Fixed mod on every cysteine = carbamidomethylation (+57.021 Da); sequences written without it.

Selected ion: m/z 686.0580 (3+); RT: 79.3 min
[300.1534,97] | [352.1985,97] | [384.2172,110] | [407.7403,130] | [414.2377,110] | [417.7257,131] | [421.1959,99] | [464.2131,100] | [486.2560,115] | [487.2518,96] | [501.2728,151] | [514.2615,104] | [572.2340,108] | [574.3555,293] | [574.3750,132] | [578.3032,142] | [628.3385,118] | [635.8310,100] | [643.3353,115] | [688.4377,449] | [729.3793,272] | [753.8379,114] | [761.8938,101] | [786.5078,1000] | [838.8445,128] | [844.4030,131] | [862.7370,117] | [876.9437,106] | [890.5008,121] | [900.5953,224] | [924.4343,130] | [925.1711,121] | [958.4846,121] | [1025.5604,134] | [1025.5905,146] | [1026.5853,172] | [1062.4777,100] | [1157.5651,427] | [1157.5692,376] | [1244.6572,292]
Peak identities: 574.3555 [y6+]; 786.5078 [y8+ +VL]; 487.2518 [b5+]; 729.3793 [b7+ +EI]; 486.2560 [b9++ +LE]; 1157.5692 [b11+ +AD]; 635.8310 [b12++ +I]; 300.1534 [int. ADI]
Proposed peptides:
1) TAKGEEILEADIVLSAVGIK, probability 0.90
Theoretical neutral mass: 2055.1463 Da | Precursor mass error: +2.8 ppm | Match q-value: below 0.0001 | Measured neutral mass: 2055.152 Da | Order not fixed by the main ion series: T1-E5, E6-I7, L8-E9, A10-D11, V13-L14, S15-K20

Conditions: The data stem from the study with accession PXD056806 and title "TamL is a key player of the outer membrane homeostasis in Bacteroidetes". Taxon: Flavobacterium johnsoniae. Recorded for this sample: medium: CYE medium. Digestion enzyme: trypsin. Instrument used: timsTOF Pro.